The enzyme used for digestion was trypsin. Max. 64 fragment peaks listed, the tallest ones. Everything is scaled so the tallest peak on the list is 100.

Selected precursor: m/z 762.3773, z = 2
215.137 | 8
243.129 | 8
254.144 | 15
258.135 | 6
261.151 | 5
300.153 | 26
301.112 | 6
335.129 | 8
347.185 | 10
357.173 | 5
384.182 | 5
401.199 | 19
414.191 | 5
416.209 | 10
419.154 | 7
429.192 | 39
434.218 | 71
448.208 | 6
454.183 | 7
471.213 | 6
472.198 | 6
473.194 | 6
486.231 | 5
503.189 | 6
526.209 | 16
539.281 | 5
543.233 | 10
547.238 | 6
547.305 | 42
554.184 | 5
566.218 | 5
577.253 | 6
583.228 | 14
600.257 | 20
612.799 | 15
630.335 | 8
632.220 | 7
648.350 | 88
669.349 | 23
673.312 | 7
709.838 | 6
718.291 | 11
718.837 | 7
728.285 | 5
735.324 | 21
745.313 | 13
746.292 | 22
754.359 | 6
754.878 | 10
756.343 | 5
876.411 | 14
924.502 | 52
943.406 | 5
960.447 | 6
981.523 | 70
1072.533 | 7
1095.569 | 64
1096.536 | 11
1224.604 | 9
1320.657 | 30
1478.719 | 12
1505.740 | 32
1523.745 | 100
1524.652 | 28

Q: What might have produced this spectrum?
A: {"ADLENGYLTISAEK": "firm"}

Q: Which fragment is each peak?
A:
- 215.137: internal-LT
- 300.153: b3
- 301.112: internal-ENG
- 347.185: y3
- 357.173: internal-LEN
- 401.199: a4
- 416.209: y4-H2O
- 429.192: b4
- 434.218: y4
- 472.198: internal-DLEN
- 526.209: b5-NH3
- 539.281: y10-H2O^2+
- 543.233: b5
- 547.305: y5
- 583.228: b6-NH3
- 600.257: b6
- 612.799: y11^2+
- 630.335: y6-H2O
- 648.350: y6
- 669.349: y12^2+
- 745.313: b7-H2O
- 746.292: b7-NH3
- 876.411: b8
- 924.502: y8
- 960.447: b9-NH3
- 981.523: y9
- 1072.533: b10-H2O
- 1095.569: y10
- 1224.604: y11
- 1320.657: y12-NH3
- 1523.745: parent

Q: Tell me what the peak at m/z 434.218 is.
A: m/z 434.218 corresponds to y4, i.e. the last 4 residues (SAEK), charge 1+.

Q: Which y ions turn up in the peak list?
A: y3, y4, y5, y6, y8, y9, y10, y11 and y12.

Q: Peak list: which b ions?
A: b3, b4, b5, b6 and b8.

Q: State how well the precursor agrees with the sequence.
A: The deviation from the calculated m/z of 762.3830 is -7.5 ppm.